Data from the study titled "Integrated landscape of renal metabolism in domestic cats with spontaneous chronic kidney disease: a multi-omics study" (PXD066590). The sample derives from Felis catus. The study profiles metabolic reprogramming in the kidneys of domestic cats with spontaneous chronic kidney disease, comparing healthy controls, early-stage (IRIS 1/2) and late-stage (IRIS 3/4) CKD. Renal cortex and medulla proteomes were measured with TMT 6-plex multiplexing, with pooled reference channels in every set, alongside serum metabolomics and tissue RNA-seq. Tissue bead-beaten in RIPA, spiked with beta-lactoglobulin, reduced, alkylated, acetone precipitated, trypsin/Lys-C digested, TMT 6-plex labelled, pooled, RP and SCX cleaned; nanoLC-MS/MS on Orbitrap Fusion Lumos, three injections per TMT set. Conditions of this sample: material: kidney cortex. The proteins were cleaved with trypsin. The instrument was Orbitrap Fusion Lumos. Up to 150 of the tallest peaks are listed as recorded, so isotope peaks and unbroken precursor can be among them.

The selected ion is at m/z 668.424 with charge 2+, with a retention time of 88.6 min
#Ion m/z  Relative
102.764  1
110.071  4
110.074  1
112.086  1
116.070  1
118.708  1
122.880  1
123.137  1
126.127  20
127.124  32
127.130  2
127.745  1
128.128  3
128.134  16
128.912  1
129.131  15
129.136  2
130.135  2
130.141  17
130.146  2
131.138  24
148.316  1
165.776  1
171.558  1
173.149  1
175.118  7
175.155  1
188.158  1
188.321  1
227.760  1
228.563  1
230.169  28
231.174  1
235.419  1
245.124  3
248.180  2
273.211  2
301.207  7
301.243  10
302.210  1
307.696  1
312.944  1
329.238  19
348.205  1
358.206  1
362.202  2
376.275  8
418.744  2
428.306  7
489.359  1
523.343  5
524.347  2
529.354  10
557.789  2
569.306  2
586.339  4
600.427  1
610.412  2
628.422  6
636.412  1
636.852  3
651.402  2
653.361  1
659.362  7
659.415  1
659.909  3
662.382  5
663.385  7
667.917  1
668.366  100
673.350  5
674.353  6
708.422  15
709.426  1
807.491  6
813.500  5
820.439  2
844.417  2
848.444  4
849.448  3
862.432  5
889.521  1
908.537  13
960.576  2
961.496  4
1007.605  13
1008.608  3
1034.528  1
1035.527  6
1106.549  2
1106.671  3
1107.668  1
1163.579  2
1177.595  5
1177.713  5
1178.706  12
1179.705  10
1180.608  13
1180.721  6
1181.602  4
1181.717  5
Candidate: (tmt)-VVTVGQFK(tmt), firm
Bond coverage: 7 of 7 | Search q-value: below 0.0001
Assignments: reporter ion at 127.124, tag ion at 230.169, reporter ion at 131.138, reporter ion at 126.127, b1 at 329.238, reporter ion at 130.141, reporter ion at 128.134, reporter ion at 129.131, y4 at 708.422, y6 at 908.537, y7 at 1007.605, b3 at 529.354, a1 at 301.243, y1 at 376.275, b2 at 428.306, b4 at 628.422, y5 at 807.491, y2 at 523.343, b6 at 813.500, reporter ion at 128.128, p-17(2+) at 659.909, y7 isotope at 1008.608, y3 at 651.402, b7 at 960.576, b4-18 at 610.412, reporter ion at 129.136, reporter ion at 130.146, y2 isotope at 524.347, reporter ion at 127.130, reporter ion at 130.135, y4 isotope at 709.426, a4 at 600.427, p-18(2+) at 659.415, tag ion isotope at 231.174